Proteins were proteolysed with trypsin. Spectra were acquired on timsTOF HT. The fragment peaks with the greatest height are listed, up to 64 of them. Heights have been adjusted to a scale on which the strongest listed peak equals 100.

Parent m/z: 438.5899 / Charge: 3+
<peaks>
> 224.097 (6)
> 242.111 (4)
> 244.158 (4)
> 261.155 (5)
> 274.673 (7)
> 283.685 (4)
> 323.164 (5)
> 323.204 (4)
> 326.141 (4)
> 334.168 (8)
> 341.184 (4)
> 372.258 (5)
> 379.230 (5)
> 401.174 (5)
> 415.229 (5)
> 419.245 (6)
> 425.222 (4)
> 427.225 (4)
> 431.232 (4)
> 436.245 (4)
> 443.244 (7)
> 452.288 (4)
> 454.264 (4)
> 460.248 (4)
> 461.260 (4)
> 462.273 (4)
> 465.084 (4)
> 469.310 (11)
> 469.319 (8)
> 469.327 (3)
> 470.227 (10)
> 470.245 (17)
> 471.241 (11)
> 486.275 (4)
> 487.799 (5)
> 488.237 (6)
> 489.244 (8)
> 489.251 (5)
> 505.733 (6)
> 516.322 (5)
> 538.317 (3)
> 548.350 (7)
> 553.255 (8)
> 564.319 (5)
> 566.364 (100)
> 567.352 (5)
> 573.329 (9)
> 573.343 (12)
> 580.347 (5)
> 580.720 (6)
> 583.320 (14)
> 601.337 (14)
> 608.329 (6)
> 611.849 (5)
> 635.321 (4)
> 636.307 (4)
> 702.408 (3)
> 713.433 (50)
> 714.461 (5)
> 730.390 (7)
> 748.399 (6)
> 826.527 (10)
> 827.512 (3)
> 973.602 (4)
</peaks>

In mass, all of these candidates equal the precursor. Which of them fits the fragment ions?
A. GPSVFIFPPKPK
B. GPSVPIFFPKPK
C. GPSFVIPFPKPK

A

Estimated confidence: 99%
Annotated peaks: 566.364 [y5] | 713.433 [y6] | 470.245 [b5-H2O] | 583.320 [b6-H2O] | 601.337 [b6] | 469.310 [y4] | 826.527 [y7] | 730.390 [b7-H2O] | 748.399 [b7] | 372.258 [y3] | 580.347 [y10²⁺] | 323.204 [int(PPK)] | 242.111 [b3] | 973.602 [y8] | 452.288 [y4-NH3] | 341.184 [b4] | 283.685 [y5²⁺]